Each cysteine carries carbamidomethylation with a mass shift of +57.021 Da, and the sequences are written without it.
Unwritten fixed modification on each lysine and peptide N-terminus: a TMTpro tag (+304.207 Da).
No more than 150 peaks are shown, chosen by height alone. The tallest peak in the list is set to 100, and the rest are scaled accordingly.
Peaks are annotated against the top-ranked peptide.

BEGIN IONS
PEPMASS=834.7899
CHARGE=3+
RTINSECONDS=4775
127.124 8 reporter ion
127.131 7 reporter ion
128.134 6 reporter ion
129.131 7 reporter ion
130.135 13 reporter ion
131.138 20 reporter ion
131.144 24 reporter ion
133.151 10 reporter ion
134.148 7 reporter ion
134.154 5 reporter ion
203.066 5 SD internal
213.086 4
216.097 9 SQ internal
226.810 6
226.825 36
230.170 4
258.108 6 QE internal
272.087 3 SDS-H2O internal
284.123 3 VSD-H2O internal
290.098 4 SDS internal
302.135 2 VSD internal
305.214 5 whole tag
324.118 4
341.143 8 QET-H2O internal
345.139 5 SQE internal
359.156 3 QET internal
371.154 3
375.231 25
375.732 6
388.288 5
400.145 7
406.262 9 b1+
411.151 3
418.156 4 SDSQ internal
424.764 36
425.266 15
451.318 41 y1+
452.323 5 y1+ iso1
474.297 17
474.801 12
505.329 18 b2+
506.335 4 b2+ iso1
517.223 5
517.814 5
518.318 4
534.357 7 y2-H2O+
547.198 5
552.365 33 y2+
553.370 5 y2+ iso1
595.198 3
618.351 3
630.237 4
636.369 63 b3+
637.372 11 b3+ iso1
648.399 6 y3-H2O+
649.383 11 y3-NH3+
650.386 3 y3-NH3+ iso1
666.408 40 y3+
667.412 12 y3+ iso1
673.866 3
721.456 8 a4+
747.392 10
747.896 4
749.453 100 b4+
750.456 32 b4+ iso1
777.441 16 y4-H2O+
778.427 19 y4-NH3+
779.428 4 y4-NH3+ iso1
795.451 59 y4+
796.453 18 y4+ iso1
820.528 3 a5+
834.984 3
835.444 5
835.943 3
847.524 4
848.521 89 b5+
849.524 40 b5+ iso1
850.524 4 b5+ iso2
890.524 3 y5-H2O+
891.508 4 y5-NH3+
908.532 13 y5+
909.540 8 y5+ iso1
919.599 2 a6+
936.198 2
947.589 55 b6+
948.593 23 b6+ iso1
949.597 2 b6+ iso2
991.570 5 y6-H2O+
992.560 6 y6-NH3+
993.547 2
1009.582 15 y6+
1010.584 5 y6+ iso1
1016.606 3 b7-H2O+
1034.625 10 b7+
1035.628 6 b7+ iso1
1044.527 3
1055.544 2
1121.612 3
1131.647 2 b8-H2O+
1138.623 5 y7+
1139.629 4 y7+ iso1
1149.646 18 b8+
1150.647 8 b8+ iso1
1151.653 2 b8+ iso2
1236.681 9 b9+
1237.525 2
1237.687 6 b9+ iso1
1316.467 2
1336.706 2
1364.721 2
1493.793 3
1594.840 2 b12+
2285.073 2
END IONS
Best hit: TVMIVVSDSQETIENTK
Match probability: 99%
Calculated monoisotopic mass: 2501.3544 Da
Precursor mass error: -2.6 ppm
Cleavages seen: 16 of 16
Protein: DNA binding HTH domain-containing protein (Bd1238, Q6MNL0)
Location: 4-20
Organism: Bdellovibrio bacteriovorus
Neutral mass: 2501.348 Da

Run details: The sample originates from Bdellovibrio bacteriovorus HD100. Experimental condition: strain: HD100 and K-12 MG1655; material: cell pellet; genotype: wild type; medium: Ca/HEPES buffer. Proteins were cut into peptides with trypsin. The instrument in this experiment was Orbitrap Fusion Lumos.